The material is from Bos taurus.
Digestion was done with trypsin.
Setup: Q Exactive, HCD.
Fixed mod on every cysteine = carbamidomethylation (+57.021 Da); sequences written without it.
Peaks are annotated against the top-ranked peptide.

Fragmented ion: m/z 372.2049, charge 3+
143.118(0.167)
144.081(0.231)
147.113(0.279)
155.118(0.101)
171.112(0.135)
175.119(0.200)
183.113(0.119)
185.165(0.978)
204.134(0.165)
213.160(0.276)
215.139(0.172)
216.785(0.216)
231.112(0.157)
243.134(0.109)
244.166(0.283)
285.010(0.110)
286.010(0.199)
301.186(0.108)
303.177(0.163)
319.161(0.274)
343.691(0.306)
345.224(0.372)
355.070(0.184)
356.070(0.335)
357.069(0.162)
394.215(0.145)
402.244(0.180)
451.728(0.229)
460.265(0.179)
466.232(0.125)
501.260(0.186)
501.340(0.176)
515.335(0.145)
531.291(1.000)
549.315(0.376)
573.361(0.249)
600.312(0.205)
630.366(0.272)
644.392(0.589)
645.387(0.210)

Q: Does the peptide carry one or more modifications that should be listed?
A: No reportable modification.

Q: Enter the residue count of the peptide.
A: The peptide has 9 residues.

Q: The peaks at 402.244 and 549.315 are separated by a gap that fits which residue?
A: Delta = 147.071; match: phenylalanine (F) (residue mass 147.068).

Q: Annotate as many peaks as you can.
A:
a2: 185.165
y4: 549.315
y5++: 343.691
b2: 213.160
y7++: 451.728
y1: 175.119
y8++: 501.260
y3: 402.244
y2: 303.177
y6++: 394.215

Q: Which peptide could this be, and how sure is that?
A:
- LVDTHFVQR	99%